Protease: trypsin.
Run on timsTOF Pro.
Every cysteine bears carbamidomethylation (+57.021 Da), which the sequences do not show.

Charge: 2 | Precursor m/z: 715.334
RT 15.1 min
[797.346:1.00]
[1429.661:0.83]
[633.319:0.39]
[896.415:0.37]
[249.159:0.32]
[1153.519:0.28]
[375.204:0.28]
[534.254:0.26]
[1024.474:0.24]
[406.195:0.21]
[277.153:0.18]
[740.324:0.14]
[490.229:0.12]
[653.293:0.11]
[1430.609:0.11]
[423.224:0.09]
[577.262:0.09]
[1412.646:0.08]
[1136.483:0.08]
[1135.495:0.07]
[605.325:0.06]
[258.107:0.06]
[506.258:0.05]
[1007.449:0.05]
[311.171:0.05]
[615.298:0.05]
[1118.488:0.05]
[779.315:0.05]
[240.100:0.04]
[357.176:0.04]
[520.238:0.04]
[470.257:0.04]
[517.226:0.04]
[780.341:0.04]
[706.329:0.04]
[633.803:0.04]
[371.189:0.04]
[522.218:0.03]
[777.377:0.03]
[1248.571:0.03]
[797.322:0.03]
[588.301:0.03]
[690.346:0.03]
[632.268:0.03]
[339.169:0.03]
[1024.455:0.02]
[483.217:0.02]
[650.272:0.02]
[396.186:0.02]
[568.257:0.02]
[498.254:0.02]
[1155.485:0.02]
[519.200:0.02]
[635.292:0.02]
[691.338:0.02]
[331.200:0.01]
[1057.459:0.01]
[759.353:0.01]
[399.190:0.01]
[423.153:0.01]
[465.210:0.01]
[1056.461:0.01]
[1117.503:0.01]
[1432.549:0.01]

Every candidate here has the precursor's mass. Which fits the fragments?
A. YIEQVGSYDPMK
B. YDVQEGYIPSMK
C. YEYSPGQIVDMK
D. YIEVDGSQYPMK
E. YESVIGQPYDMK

Best fit: A

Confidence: almost certain, 99%
Matched peaks:
797.35: y7
1429.66: p
633.32: b5
896.42: y8
249.16: a2
1153.52: y10
375.20: y3
534.25: b4
1024.47: y9
406.20: b3
277.15: b2
740.32: y6
490.23: y4
653.29: y5
577.26: y10^2+
1136.48: y10-NH3
1135.50: b10-NH3
605.33: a5
258.11: internal EQ
506.26: a4
1007.45: y9-NH3
357.18: internal EQV
470.26: internal IEQV
517.23: b4-NH3
706.33: p-H2O^2+
633.80: y11^2+
371.19: internal IEQ
777.38: b7
690.35: b6
568.26: y10-H2O^2+
423.15: internal GSYD